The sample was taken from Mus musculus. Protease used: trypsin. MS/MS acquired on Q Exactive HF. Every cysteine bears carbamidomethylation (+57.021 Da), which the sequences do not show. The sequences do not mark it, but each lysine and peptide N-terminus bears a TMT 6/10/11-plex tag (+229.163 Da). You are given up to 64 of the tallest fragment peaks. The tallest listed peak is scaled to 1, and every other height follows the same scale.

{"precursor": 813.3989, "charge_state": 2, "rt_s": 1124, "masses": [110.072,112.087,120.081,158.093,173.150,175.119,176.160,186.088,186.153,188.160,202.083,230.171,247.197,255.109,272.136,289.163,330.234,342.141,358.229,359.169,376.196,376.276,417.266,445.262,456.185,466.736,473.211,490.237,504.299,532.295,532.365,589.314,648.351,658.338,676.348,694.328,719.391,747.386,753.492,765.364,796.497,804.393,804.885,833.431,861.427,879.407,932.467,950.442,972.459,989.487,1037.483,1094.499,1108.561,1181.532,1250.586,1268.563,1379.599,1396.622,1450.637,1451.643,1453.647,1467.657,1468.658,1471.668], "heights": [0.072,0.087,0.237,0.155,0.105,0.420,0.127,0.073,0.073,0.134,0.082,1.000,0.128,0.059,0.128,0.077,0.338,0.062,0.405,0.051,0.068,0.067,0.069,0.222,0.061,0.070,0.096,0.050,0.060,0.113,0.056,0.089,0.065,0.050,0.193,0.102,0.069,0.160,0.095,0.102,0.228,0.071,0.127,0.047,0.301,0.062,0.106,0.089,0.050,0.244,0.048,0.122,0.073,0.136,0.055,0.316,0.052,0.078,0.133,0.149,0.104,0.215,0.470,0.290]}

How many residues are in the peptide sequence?
Peptide length = 14 residues.

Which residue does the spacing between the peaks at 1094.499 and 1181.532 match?
That is a gap of 87.033, so it matches serine (S) (residue mass 87.032).

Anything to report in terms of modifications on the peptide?
Nope.

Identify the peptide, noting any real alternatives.
QSSGSANAGFNSNR
Certainty: firm, 99%
Lower-ranked matches: -

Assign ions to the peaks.
y1 175.12; y2 289.16; y3 376.20; y4 490.24; y6 694.33; y7 765.36; y8 879.41; y9 950.44; y10 1037.48; y11 1094.50; y12 1181.53; y13 1268.56; b1 358.23; b2 445.26; b3 532.30; b4 589.31; b5 676.35; b6 747.39; b7 861.43; b8 932.47; b9 989.49; y1-NH3 158.09; y2-NH3 272.14; y3-NH3 359.17; y4-NH3 473.21; b5-H2O 658.34; b9-NH3 972.46; a1 330.23; a2 417.27; a3 504.30; a5 648.35; a6 719.39; a7 833.43; precursor-H2O²⁺ 804.39; precursor-NH3²⁺ 804.89; internal AN 186.09; internal NS 202.08; Imm-R-NH3 112.09; Imm-F 120.08; whole tag 230.17